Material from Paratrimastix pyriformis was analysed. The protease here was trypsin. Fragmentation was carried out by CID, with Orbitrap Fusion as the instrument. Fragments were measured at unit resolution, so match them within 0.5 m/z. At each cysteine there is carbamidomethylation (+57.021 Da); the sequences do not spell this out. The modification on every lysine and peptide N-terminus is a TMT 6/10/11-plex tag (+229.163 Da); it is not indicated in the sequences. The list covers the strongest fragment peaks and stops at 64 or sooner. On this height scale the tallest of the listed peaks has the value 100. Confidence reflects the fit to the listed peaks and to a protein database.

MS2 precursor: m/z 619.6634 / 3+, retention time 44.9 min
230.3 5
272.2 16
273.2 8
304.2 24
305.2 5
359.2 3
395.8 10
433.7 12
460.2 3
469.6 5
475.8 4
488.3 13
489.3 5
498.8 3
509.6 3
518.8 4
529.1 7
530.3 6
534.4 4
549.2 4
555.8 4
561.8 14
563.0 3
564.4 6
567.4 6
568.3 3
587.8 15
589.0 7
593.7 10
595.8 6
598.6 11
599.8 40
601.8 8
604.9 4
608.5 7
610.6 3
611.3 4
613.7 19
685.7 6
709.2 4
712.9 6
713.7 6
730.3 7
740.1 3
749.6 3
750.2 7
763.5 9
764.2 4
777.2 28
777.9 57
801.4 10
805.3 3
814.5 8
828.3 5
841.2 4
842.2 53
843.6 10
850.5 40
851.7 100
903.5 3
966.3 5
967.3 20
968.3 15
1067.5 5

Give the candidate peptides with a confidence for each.
EEELAHEKEER
Certainty: almost certain, 99%
Next best: n/a

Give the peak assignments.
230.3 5 ?
272.2 16 ?
273.2 8 ?
304.2 24 y2
305.2 5 ?
359.2 3 b1
395.8 10 y4^2+
433.7 12 ?
460.2 3 ?
469.6 5 ?
475.8 4 ?
488.3 13 b2
489.3 5 b2 isotope
498.8 3 ?
509.6 3 ?
518.8 4 ?
529.1 7 ?
530.3 6 ?
534.4 4 b7^2+
549.2 4 ?
555.8 4 ?
561.8 14 b10^3+
563.0 3 ?
564.4 6 y7^2+
567.4 6 ?
568.3 3 ?
587.8 15 ?
589.0 7 ?
593.7 10 ?
595.8 6 ?
598.6 11 ?
599.8 40 ?
601.8 8 ?
604.9 4 ?
608.5 7 ?
610.6 3 ?
611.3 4 ?
613.7 19 parent-18^3+
685.7 6 ?
709.2 4 ?
712.9 6 b8^2+
713.7 6 ?
730.3 7 b4
740.1 3 ?
749.6 3 ?
750.2 7 ?
763.5 9 ?
764.2 4 ?
777.2 28 ?
777.9 57 b9^2+
801.4 10 b5
805.3 3 ?
814.5 8 ?
828.3 5 ?
841.2 4 ?
842.2 53 b10^2+
843.6 10 ?
850.5 40 ?
851.7 100 ?
903.5 3 ?
966.3 5 ?
967.3 20 ?
968.3 15 ?
1067.5 5 b7

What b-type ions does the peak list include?
b1, b2, b4, b5, b7, b8, b9 and b10.

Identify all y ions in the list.
y2, y4 and y7.

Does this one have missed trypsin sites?
Missed after K8; count 1.

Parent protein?
Serine/arginine repetitive matrix protein 2 (PAPYR_6153, A0ABQ8UJS0), residues 238 to 248.